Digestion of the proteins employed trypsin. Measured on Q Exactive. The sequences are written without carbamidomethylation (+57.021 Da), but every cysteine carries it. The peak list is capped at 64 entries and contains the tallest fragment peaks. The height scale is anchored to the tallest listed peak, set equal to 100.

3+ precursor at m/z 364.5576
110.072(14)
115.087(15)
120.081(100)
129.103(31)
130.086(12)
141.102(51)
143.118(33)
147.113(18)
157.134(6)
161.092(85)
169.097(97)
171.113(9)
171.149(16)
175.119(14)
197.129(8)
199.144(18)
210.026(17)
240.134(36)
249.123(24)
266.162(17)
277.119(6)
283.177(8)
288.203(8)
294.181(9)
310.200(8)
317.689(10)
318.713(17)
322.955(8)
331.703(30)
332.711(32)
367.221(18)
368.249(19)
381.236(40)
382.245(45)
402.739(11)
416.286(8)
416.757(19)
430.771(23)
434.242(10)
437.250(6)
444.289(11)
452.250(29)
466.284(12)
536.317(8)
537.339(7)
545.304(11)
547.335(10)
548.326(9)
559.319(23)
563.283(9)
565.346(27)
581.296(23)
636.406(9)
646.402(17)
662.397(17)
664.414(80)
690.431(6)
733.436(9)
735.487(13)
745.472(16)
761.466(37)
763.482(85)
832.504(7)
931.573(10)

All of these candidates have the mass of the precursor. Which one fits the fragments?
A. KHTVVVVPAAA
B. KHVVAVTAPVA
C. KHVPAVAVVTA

KHTVVVVPAAA (A).

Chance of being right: 99%
Peak identities: 161.092 is y(2) | 266.162 is b(2) | 565.346 is b(5) | 283.177 is b(5)++ | 664.414 is b(6) | 332.711 is b(6)++ | 763.482 is b(7) | 382.245 is b(7)++ | 430.771 is b(8)++ | 931.573 is b(9) | 547.335 is b(5)-H2O | 646.402 is b(6)-H2O | 745.472 is b(7)-H2O | 735.487 is a(7) | 240.134 is int(PAA) | 437.250 is int(HTVV) | 110.072 is H immonium